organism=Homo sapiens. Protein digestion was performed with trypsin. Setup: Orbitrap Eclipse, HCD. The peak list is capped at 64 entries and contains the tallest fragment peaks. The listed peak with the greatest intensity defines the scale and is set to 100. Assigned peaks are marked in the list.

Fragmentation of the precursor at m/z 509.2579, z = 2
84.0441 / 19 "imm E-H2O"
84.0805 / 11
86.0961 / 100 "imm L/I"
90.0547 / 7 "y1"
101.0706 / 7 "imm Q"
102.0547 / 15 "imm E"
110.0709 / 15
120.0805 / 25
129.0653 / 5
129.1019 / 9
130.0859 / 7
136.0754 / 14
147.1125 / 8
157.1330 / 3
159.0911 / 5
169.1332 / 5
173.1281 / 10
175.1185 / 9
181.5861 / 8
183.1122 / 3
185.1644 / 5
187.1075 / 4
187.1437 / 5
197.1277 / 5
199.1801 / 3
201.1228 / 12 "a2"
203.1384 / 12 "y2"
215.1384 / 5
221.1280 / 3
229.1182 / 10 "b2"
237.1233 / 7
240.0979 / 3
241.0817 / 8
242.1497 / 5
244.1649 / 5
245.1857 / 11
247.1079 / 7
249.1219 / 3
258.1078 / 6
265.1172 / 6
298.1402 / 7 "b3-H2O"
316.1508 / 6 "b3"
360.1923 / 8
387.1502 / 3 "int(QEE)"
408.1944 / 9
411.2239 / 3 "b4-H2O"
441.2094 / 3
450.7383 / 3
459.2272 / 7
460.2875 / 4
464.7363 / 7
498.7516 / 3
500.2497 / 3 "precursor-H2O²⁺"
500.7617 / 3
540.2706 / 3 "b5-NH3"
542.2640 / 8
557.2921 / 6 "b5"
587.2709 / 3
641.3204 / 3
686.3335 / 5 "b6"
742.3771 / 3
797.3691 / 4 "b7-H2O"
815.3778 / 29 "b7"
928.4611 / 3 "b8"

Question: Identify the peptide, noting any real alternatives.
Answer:
#1 VESLQEEIA 99%